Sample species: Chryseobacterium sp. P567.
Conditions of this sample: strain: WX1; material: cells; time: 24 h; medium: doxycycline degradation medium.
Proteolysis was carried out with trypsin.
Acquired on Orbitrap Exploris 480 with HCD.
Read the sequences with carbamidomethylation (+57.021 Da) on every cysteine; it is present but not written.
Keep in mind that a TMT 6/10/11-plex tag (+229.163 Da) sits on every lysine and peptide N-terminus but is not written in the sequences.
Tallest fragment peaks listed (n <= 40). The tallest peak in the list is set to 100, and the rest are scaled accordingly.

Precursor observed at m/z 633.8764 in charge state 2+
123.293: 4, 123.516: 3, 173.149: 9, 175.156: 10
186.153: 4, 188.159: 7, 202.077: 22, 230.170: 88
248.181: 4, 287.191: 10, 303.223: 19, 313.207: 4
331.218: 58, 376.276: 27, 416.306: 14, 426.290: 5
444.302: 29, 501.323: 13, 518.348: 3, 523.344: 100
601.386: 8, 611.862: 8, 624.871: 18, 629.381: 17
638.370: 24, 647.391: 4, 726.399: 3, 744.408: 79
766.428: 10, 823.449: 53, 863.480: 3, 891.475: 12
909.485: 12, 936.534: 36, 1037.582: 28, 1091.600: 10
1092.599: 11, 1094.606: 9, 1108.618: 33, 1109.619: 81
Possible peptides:
1) TIGQDFK: very strong, 99%
Modifications: only the fixed ones
Elemental formula: C52[13C]8H97N11[15N]2O16
Theoretical neutral mass: 1265.7385 Da
Error: -0.2 ppm
Bond coverage: 6 of 6
Neutral mass: 1265.738 Da
Explained peaks: 230.17 = whole tag, 303.22 = a1, 331.22 = b1, 376.28 = y1, 416.31 = a2, 426.29 = b2-H2O, 444.30 = b2, 501.32 = b3, 523.34 = y2, 601.39 = a4, 624.87 = precursor-H2O^2, 629.38 = b4, 638.37 = y3, 726.40 = b5-H2O, 744.41 = b5, 766.43 = y4, 823.45 = y5, 863.48 = a6, 891.48 = b6, 936.53 = y6